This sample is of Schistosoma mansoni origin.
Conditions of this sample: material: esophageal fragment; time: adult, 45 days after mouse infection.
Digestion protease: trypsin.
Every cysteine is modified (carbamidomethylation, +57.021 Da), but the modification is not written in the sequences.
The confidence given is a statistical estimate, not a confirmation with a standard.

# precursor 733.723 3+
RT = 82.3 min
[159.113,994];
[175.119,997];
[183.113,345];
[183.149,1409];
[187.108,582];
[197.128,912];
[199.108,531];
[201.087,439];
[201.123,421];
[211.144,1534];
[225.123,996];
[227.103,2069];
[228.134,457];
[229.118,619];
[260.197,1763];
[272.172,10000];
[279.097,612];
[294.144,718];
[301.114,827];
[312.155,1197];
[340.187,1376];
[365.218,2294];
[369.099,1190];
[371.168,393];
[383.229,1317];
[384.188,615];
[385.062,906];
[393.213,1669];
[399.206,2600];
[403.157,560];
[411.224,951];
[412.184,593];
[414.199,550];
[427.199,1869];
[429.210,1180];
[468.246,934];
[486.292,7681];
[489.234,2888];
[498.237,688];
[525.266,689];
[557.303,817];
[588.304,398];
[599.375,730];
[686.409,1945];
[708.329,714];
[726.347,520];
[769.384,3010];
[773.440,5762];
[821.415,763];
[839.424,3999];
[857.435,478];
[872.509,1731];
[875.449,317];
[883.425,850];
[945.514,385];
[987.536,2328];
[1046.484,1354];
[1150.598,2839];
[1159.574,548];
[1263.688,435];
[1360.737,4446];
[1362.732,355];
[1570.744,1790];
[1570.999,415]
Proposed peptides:
* (pyro)-QLSVGGSNLPLYDVSSLPEIK: 99%
PTMs: cyclisation to pyroglutamate on the N-terminus; Chemical formula: C99H159N23O33; Theoretical neutral mass: 2198.1471 Da; Bonds covered: 16 of 20; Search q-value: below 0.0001; Protein's organism: Schistosoma mansoni
Fragment matches: int SV-CO 159.113 | int LS-H2O 183.113 | int LP-CO 183.149 | int SV 187.108 | a2 197.128 | int PE-CO 199.108 | int LS 201.123 | int LP 211.144 | b2 225.123 | int PE 227.103 | int NL 228.134 | y2 260.197 | int YD 279.097 | b3-H2O 294.144 | b3 312.155 | int LPE 340.187 | a4 383.229 | b4-H2O 393.213 | b4 411.224 | b5 468.246 | y4 486.292 | int PLYD 489.234 | b6 525.266 | int PLYDV 588.304 | y5 599.375 | y6 686.409 | b8-H2O 708.329 | b8 726.347 | y7 773.440 | b9-H2O 821.415 | b9 839.424 | y8 872.509 | y9 987.536 | y10 1150.598 | y11 1263.688 | y12 1360.737